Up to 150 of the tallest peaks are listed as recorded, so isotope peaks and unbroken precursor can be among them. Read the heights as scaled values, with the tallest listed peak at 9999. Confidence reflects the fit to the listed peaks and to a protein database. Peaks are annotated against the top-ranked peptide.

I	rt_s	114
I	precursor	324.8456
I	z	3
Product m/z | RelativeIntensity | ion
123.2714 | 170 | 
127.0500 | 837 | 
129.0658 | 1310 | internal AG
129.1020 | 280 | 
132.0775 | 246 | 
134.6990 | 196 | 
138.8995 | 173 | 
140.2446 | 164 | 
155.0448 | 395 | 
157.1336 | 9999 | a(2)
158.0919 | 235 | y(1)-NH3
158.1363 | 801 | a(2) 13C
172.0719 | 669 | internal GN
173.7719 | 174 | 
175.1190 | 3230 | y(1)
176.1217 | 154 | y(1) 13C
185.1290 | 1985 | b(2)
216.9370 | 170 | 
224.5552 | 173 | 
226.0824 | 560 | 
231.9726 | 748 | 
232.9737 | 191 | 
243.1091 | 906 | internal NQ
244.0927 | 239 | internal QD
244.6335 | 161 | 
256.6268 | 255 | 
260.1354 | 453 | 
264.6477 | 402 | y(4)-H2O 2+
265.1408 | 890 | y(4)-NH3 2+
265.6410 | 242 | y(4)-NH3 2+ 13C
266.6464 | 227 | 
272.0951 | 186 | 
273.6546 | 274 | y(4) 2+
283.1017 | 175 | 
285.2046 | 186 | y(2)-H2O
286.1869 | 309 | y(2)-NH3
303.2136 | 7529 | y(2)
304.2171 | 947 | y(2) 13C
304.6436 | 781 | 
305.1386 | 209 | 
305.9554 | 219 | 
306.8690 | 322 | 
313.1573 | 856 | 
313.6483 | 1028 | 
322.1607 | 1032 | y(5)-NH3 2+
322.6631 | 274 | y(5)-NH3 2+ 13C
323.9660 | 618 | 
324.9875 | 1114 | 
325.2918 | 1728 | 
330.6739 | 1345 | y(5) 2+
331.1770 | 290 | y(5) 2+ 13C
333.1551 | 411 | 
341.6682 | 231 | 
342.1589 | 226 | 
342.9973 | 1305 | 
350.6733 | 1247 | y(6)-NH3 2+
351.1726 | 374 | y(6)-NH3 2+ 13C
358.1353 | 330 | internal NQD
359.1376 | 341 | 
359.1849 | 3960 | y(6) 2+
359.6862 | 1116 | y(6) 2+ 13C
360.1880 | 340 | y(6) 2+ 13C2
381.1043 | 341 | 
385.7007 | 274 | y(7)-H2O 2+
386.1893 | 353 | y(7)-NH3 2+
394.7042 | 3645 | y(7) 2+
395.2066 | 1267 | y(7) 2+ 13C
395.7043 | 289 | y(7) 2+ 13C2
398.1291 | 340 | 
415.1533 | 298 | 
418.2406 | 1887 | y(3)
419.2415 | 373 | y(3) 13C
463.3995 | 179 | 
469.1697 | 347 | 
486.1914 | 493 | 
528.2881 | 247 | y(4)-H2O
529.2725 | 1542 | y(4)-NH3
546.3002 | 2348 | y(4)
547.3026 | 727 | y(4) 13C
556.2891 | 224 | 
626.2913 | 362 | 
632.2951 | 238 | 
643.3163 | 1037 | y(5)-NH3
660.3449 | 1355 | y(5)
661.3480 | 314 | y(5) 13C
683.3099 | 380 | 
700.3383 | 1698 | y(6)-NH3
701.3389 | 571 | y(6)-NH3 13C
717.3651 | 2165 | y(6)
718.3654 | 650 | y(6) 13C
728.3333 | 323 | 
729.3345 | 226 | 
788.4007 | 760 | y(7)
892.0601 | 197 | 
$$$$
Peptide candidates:
1. ALAGNQDKR, 99%
Modified residues: none | Monoisotopic mass: 971.5148 Da | Mass error: +0.1 ppm | Backbone bonds with an ion: 7 of 8 | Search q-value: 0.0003 | Order not shown by the fragments: A1-L2

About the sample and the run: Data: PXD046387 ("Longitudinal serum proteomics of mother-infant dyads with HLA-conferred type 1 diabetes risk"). Source organism: Homo sapiens. Conditions of this sample: material: cord blood serum; clinical group: HLA-conferred type 1 diabetes risk; time: birth. The proteins were cleaved with trypsin. These are HCD spectra acquired on Q Exactive HF.